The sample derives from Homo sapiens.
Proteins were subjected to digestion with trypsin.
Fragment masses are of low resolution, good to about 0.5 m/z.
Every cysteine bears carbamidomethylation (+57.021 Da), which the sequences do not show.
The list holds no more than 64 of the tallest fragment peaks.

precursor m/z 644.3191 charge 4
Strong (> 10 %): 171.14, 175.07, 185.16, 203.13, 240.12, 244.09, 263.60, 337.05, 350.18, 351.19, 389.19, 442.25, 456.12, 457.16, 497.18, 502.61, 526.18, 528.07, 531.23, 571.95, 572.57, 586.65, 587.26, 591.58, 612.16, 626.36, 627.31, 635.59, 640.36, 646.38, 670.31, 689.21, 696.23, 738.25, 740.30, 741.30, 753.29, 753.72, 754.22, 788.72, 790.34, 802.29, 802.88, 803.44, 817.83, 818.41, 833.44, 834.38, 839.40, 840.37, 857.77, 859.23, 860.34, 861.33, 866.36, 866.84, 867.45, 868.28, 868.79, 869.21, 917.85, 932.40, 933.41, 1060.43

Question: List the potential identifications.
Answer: VLHFDQVTENTTEKAATYHVDR
Estimated probability: 99%
Lower-ranked matches: none in contention

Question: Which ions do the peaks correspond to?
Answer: 175.07 y1, 185.16 a2, 240.12 b4-H2O(2+), 350.18 b3, 389.19 y3, 497.18 b4, 526.18 y4, 531.23 y9(2+), 571.95 b15(3+), 612.16 b5, 689.21 y5, 696.23 y12(2+), 740.30 b6, 741.30 b6 M+1, 753.29 y13(2+), 790.34 y6, 817.83 y14(2+), 839.40 b7, 840.37 b7 M+1, 861.33 y7, 868.79 y15(2+), 917.85 y16(2+), 932.40 y8, 933.41 y8 M+1, 1060.43 y9

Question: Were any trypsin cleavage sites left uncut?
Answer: Number missed: 1, directly after K14.

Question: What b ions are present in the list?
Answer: b3, b4, b5, b6, b7 and b15.

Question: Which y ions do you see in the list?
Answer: y1, y3, y4, y5, y6, y7, y8, y9, y12, y13, y14, y15 and y16.

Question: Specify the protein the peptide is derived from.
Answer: Serpin B4 (SERPINB4, P48594), residues 56 to 77.